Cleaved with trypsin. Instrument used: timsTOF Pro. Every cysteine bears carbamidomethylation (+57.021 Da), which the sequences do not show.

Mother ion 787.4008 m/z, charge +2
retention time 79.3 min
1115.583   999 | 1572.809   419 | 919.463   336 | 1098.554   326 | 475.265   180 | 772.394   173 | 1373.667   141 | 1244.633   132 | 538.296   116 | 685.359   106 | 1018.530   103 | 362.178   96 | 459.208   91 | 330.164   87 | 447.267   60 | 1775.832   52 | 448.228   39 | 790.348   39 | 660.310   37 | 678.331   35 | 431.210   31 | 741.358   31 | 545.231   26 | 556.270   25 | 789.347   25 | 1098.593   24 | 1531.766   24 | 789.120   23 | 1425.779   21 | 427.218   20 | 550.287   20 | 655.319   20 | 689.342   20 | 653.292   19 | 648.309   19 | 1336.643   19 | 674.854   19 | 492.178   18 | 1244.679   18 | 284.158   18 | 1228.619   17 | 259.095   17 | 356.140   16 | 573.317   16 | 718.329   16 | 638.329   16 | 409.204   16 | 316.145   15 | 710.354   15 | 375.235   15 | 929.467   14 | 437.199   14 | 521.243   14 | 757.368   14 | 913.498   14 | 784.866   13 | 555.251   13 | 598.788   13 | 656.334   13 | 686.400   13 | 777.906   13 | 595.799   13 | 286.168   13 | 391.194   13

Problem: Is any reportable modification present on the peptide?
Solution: No, there is none to report.

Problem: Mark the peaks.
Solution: 330.16 [b3]; 356.14 [int. EEP]; 375.24 [y3]; 431.21 [a4]; 459.21 [b4]; 538.30 [y4]; 678.33 [y11-H2O(2+)]; 685.36 [y5]; 741.36 [int. PVFSFY]; 772.39 [y6]; 919.46 [y7]; 1018.53 [y8]; 1098.55 [y9-NH3]; 1115.58 [y9]; 1244.63 [y10]; 1373.67 [y11]

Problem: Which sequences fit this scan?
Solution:
1) TVEEPVFSFYLSR (0.99)

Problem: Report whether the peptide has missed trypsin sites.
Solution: None were missed.